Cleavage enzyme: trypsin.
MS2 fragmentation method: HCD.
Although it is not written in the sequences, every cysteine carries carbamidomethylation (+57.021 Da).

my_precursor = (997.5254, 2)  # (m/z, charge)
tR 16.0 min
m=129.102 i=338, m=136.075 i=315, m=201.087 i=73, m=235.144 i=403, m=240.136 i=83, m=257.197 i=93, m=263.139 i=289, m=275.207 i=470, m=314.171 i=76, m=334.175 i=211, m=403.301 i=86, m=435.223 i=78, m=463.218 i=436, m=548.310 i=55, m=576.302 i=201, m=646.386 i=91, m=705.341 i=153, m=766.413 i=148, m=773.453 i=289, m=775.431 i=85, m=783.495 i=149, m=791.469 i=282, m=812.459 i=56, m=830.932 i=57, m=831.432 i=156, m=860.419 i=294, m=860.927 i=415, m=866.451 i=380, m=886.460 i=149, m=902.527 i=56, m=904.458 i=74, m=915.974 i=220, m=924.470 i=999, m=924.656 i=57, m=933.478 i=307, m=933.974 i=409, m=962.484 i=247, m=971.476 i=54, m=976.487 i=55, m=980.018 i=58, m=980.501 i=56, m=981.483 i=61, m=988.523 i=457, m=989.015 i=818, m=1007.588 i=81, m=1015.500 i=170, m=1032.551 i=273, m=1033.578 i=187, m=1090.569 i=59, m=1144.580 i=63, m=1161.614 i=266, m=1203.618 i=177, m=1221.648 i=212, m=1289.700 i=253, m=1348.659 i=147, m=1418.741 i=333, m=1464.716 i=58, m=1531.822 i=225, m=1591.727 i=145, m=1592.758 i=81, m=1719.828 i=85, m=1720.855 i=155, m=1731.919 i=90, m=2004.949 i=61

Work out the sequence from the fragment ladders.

A precursor at m/z 997.5254 with charge 2+ means a neutral mass of 1993.036 Da.

y ladder as read from the C-terminus, with water plus a proton (19.018) as the base:
y2 275.207: +256.189 = perhaps K + K
y3 403.301: +128.094 = K
y5 646.386: +243.085 = a gap (could be D + Q, or E + N, or G + W, in either order)
y6 775.431: +129.045 = E
y7 904.458: +129.027 = E
y8 1032.551: +128.093 = K
y10 1289.700: +257.149 = a gap (could be E + K, or R + T, in either order)
y11 1418.741: +129.041 = E
y12 1531.822: +113.081 = L/I
y14 1731.919: +200.097 = a gap (could be A + E, or L/I + S, or T + V, in either order)
Going from the last y ion to the whole peptide (MH+): 262.12 = a gap (could be V + Y, in either order)

b-ion series, N-terminus onward, starting at 1.007 (a proton):
b2 263.139: +262.132 = a gap (could be V + Y, in either order)
b3 334.175: +71.036 = A
b4 463.218: +129.043 = E
b5 576.302: +113.084 = L/I
b6 705.341: +129.039 = E
b8 962.484: +257.143 = a gap (could be E + K, or R + T, in either order)
b9 1090.569: +128.085 = K
b11 1348.659: +258.090 = perhaps E + E
b13 1591.727: +243.068 = a gap (could be D + Q, or E + N, in either order)
b14 1719.828: +128.101 = K
MH+ minus water minus the last b ion: 256.20 = perhaps K + K

Partial sequence: (262.132 Da)AELE(257.143 Da)KEE(243.068 Da)K(256.189 Da). Each L may be isoleucine.

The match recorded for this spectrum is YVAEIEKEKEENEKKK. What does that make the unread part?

- YV: calculated 262.132, observed 262.132
- KE: calculated 257.138, observed 257.143
- NE: calculated 243.086, observed 243.068
- KK: calculated 256.190, observed 256.189
The whole peptide comes to 1993.037 Da, against 1993.036 measured.

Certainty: confident
Peak identities:
275.21: y2
403.30: y3
646.39: y5
775.43: y6
904.46: y7
1032.55: y8
1161.61: y9
1289.70: y10
1418.74: y11
1531.82: y12
766.41: y12++
830.93: y13++
1731.92: y14
866.45: y14++
263.14: b2
334.18: b3
463.22: b4
576.30: b5
705.34: b6
962.48: b8
1090.57: b9
1348.66: b11
1591.73: b13
1719.83: b14
860.42: b14++
924.47: b15++
129.10: y1-H2O
257.20: y2-H2O
886.46: y7-H2O
1144.58: y9-NH3
915.97: b15-NH3++
235.14: a2
435.22: a4
988.52: precursor-H2O++
989.02: precursor-NH3++
201.09: internal-AE
314.17: internal-AEI
136.08: Imm-Y
860.93: b14++ isotope